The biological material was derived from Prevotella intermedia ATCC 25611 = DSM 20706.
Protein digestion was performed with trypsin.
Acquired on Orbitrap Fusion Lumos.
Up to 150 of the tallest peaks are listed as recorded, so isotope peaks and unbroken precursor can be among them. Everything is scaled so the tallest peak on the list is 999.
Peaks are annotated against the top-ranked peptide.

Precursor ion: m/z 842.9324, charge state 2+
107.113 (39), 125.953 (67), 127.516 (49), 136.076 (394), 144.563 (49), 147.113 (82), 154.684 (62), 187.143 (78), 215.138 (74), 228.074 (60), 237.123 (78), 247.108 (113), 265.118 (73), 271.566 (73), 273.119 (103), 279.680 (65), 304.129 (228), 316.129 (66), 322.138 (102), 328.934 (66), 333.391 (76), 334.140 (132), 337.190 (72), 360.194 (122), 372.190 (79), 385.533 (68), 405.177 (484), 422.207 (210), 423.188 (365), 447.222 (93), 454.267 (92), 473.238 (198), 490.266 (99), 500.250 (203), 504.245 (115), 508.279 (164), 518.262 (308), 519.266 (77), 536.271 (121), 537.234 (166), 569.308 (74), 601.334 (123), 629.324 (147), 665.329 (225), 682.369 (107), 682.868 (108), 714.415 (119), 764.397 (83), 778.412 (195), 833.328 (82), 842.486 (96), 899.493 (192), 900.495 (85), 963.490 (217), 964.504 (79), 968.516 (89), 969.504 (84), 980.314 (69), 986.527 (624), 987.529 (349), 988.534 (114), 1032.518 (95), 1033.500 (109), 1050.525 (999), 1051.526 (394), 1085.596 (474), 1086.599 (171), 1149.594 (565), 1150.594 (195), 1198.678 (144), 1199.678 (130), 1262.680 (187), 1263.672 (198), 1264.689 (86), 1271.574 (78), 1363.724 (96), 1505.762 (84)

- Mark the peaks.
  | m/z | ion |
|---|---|
| 136.076 | immonium Y |
| 147.113 | y1 |
| 187.143 | internal TL-CO |
| 215.138 | internal TL |
| 237.123 | internal YT-CO |
| 247.108 | internal YT-H2O |
| 265.118 | internal YT |
| 273.119 | internal SGQ |
| 304.129 | b3-H2O |
| 322.138 | b3 |
| 372.190 | internal VSGQ |
| 405.177 | b4-H2O |
| 422.207 | y3 |
| 423.188 | b4 |
| 473.238 | y4-CH4SO |
| 504.245 | internal LKDM(ox) |
| 508.279 | a5 |
| 518.262 | b5-H2O |
| 519.266 | b5-H2O M+1 |
| 536.271 | b5 |
| 537.234 | y4 |
| 601.334 | y5-CH4SO |
| 665.329 | y5 |
| 682.369 | y12++ |
| 682.868 | y12++ M+1 |
| 714.415 | y6-CH4SO |
| 778.412 | y6 |
| 899.493 | y8-CH4SO |
| 900.495 | y8-CH4SO M+1 |
| 963.490 | y8 |
| 986.527 | y9-CH4SO |
| 987.529 | y9-CH4SO M+1 |
| 988.534 | y9-CH4SO M+2 |
| 1032.518 | y9-H2O |
| 1033.500 | y9-NH3 |
| 1050.525 | y9 |
| 1051.526 | y9 M+1 |
| 1085.596 | y10-CH4SO |
| 1086.599 | y10-CH4SO M+1 |
| 1149.594 | y10 |
| 1150.594 | y10 M+1 |
| 1198.678 | y11-CH4SO |
| 1199.678 | y11-CH4SO M+1 |
| 1262.680 | y11 |
| 1363.724 | y12 |

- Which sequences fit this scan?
  ASYTLVSGQLKDM(ox)QK, 99%